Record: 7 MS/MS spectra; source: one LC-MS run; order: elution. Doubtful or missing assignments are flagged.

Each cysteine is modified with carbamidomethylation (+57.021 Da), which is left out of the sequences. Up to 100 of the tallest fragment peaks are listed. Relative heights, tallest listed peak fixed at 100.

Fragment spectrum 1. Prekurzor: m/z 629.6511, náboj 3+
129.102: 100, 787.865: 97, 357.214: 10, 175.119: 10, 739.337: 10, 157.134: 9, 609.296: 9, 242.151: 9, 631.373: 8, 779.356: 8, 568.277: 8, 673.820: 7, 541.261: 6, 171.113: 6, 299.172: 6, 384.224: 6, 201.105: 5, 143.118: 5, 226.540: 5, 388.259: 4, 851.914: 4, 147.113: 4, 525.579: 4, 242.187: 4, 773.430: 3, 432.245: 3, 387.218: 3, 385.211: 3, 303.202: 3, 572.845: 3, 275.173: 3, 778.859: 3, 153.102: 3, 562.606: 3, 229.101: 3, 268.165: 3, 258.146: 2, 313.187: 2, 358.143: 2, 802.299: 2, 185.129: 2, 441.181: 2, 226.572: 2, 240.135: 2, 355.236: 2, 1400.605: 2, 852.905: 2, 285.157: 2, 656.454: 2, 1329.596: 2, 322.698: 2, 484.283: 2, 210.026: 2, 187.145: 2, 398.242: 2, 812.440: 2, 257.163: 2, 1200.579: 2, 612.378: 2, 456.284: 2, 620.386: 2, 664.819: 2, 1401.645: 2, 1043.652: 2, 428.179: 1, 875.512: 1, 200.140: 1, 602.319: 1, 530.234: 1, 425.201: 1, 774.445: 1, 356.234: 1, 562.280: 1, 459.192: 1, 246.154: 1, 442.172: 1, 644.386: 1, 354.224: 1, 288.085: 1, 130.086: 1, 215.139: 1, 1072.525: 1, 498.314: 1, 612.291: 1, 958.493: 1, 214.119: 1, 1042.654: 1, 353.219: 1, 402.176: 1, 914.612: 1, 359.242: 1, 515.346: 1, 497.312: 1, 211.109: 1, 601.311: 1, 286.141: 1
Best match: ALKPMEGANSDEERLAR (0.99)
Peak identities: y1 at 175.119 | y2 at 246.154 | y3 at 359.242 | y4 at 515.346 | y5 at 644.386 | y5^2+ at 322.698 | y6 at 773.430 | y6^2+ at 387.218 | y11^2+ at 609.296 | y12^2+ at 673.820 | y13^2+ at 739.337 | y14^2+ at 787.865 | y14^3+ at 525.579 | y15^2+ at 851.914 | y15^3+ at 568.277 | b2 at 185.129 | y4-NH3 at 498.314 | y11-NH3 at 1200.579 | y12-NH3 at 1329.596 | y12-H2O^2+ at 664.819 | y14-H2O^2+ at 778.859 | y14-NH3^2+ at 779.356 | a2 at 157.134 | internal-PME at 358.143

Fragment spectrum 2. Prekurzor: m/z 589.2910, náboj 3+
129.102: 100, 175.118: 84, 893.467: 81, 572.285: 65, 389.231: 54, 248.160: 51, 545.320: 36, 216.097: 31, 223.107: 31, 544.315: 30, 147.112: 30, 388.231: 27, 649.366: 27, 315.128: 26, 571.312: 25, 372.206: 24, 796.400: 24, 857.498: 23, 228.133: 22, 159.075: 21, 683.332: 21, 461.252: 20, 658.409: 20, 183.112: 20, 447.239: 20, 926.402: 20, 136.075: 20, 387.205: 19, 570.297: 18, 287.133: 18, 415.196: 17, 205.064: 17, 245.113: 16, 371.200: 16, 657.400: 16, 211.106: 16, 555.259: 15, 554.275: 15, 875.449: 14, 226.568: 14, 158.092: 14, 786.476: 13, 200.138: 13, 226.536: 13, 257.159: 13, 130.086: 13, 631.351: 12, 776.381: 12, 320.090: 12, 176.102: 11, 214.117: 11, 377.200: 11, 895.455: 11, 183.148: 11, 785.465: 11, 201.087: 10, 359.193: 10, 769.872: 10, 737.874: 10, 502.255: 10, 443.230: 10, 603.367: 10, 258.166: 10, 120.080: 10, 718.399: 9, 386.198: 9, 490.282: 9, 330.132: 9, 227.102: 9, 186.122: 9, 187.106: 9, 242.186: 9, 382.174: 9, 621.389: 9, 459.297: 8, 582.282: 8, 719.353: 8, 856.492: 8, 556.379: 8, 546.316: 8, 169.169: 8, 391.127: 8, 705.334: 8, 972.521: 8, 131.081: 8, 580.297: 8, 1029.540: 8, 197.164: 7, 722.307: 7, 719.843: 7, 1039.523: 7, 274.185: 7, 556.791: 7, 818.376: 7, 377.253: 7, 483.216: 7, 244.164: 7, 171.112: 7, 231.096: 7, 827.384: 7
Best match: LNTSNNEM[+15.9949]KDLLETK (0.90)
Peak identities: y1 at 147.112 | y2 at 248.160 | y3 at 377.200 | y4 at 490.282 | y5 at 603.367 | y6 at 718.399 | y12^2+ at 719.353 | y13^2+ at 769.872 | b2 at 228.133 | y1-H2O at 129.102 | y1-NH3 at 130.086 | y3-H2O at 359.193 | y13-CH4SO^2+ at 737.874 | y14-NH3^2+ at 818.376 | b2-NH3 at 211.106 | a2 at 200.138

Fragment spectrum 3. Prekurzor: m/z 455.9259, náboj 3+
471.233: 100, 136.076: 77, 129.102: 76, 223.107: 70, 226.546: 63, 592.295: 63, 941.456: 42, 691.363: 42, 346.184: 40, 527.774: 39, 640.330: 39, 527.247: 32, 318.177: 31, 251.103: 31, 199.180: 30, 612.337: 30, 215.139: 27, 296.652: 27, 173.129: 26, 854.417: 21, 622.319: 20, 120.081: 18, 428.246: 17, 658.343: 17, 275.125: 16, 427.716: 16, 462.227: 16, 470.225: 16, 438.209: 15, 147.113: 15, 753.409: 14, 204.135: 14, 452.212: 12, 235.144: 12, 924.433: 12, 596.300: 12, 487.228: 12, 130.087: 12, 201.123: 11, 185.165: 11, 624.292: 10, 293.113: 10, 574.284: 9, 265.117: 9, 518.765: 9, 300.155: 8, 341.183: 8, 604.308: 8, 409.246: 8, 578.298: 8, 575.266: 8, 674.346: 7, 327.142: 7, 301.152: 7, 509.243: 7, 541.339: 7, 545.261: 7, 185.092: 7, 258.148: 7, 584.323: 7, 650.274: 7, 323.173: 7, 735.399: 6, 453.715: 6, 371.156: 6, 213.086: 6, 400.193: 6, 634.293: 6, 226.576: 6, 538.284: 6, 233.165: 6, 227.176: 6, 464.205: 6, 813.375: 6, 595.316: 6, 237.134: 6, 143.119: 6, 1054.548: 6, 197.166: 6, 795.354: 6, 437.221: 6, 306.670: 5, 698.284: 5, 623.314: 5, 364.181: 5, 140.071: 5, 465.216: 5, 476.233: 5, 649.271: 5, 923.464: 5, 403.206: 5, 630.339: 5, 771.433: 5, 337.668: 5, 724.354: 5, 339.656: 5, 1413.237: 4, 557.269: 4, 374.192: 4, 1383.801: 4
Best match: VVILTGSSAYDLK (0.35)
Peak identities: y1 at 147.113 | y4 at 538.284 | y9 at 941.456 | y9^2+ at 471.233 | y10 at 1054.548 | y10^2+ at 527.774 | y11^2+ at 584.323 | y1-H2O at 129.102 | y1-NH3 at 130.087 | y5-NH3 at 592.295 | y5-NH3^2+ at 296.652 | y9-NH3 at 924.433 | y9-H2O^2+ at 462.227 | y10-H2O^2+ at 518.765 | Imm-Y at 136.076

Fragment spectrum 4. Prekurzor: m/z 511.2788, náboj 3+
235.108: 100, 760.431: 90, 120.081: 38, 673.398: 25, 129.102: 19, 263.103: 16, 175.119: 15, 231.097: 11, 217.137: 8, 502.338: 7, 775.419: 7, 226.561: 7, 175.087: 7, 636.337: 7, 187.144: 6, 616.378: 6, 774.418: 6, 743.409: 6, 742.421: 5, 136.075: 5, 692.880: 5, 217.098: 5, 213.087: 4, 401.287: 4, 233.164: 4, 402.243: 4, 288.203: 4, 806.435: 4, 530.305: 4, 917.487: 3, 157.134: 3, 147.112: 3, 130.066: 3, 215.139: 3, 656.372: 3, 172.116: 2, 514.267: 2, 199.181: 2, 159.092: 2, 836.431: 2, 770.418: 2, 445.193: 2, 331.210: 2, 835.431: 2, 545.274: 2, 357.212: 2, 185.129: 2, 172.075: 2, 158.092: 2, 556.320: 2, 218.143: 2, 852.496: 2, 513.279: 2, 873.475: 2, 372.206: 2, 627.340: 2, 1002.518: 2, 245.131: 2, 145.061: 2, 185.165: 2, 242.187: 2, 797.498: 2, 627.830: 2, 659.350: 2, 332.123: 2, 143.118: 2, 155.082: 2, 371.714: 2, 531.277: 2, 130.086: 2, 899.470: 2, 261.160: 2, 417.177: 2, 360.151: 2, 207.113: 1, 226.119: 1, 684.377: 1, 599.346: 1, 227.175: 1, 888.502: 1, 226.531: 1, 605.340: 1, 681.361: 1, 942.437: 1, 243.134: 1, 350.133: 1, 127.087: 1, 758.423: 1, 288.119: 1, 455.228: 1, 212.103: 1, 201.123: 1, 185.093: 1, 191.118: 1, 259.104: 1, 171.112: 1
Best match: FLERIDVEQAGVR (0.95)
Peak identities: y1 at 175.119 | y3 at 331.210 | y4 at 402.243 | y5 at 530.305 | y6 at 659.350 | y7 at 758.423 | y11^2+ at 636.337 | y12^2+ at 692.880 | b2 at 261.160 | b6 at 774.418 | b7 at 873.475 | b8 at 1002.518 | y1-NH3 at 158.092 | y5-NH3 at 513.279 | y11-H2O^2+ at 627.340 | y11-NH3^2+ at 627.830 | y12-NH3^2+ at 684.377 | a2 at 233.164 | Imm-F at 120.081

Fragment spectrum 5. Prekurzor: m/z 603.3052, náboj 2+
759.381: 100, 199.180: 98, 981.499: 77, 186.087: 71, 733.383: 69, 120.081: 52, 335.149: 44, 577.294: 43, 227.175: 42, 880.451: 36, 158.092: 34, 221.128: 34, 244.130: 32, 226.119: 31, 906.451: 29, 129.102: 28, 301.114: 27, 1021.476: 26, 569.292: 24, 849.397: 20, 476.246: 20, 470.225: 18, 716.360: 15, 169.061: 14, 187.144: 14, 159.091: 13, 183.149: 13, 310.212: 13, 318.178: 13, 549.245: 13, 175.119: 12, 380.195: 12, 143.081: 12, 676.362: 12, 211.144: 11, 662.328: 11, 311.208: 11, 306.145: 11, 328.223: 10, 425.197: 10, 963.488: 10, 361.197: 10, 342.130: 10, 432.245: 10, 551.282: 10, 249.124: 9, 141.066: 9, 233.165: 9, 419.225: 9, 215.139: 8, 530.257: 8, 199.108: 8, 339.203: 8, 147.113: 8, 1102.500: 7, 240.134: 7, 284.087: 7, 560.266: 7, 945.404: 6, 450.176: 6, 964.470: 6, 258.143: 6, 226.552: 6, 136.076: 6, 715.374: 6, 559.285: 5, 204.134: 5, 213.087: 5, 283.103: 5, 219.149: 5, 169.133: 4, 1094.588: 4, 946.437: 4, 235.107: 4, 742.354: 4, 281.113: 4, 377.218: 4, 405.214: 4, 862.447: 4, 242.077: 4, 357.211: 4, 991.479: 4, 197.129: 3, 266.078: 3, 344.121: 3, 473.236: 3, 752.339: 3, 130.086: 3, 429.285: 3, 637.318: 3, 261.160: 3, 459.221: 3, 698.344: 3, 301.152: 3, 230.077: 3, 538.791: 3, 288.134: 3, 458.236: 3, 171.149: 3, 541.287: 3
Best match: AATLPDEKVFD (0.70)
Peak identities: y2 at 281.113 | y5 at 637.318 | y6 at 752.339 | y7 at 849.397 | y7^2+ at 425.197 | b2 at 143.081 | b3 at 244.130 | b4 at 357.211 | b6 at 569.292 | b7 at 698.344 | y8-NH3^2+ at 473.236 | b3-H2O at 226.119 | b4-H2O at 339.203 | b6-H2O at 551.282 | Imm-F at 120.081

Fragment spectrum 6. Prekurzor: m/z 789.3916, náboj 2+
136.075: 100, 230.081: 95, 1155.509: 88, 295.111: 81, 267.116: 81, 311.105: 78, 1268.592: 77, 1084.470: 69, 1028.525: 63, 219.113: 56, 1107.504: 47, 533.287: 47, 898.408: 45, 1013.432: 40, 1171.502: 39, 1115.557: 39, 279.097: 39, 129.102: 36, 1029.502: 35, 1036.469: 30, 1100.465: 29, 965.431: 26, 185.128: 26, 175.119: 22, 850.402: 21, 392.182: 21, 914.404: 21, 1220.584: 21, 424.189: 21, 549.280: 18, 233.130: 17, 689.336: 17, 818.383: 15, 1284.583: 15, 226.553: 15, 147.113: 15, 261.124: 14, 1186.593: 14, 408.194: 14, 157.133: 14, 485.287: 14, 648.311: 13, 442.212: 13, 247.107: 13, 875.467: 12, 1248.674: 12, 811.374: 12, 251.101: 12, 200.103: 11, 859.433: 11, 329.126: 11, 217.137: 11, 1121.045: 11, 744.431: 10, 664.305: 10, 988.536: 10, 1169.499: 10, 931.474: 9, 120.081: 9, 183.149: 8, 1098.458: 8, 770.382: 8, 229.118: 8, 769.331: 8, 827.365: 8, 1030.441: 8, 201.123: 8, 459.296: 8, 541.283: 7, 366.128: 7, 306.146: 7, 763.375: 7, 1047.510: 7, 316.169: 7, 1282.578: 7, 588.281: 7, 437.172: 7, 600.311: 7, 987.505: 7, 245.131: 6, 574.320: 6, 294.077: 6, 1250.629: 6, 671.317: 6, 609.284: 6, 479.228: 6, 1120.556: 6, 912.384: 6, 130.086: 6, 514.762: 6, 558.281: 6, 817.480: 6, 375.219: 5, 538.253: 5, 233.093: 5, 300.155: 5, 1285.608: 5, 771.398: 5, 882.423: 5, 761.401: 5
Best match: YDLASPIEDDAQLK (0.99)
Peak identities: y1 at 147.113 | y4 at 459.296 | y5 at 574.320 | y7 at 818.383 | y8 at 931.474 | y9 at 1028.525 | y9^2+ at 514.762 | y10 at 1115.557 | y10^2+ at 558.281 | y11 at 1186.593 | b2 at 279.097 | b3 at 392.182 | y1-H2O at 129.102 | y1-NH3 at 130.086 | y10-H2O^2+ at 549.280 | a2 at 251.101 | Imm-Y at 136.075

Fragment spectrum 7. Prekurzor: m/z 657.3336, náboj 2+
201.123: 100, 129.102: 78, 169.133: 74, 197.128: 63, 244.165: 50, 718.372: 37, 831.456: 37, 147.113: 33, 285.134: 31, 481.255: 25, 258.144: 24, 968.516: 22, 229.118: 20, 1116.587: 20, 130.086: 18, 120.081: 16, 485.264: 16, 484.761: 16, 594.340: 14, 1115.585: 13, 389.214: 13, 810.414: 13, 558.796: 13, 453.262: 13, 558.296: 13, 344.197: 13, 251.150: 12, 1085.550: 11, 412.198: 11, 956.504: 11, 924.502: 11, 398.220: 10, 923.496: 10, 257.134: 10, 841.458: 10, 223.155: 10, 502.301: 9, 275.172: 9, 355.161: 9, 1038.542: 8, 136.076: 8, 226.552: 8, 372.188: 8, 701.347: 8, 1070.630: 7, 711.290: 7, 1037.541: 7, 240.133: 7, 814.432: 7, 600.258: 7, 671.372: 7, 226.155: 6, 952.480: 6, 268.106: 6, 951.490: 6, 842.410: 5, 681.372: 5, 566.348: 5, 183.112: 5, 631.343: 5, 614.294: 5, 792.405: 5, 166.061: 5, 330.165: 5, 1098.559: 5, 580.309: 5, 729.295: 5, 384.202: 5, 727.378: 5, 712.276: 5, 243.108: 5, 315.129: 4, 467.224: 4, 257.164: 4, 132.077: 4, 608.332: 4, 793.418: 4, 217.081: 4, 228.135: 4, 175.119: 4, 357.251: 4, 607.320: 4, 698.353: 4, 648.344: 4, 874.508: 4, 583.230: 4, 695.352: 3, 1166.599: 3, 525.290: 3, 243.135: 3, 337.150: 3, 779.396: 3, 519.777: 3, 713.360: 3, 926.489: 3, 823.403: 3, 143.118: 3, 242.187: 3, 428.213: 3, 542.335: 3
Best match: DIEDGLENAIPK (0.99)
Peak identities: y1 at 147.113 | y2 at 244.165 | y3 at 357.251 | y6 at 671.372 | y9 at 956.504 | y10 at 1085.550 | b2 at 229.118 | y1-H2O at 129.102 | y1-NH3 at 130.086 | y2-H2O at 226.155 | a2 at 201.123 | a3 at 330.165 | internal-ENA at 315.129 | internal-LENA at 428.213

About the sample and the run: The sample is from Fervidobacterium pennivorans DSM 9078. Conditions of this sample: strain: DSM 9078; genome: CP003260. Digestion protease: trypsin. The experiment used Orbitrap Exploris 480 as its mass spectrometer.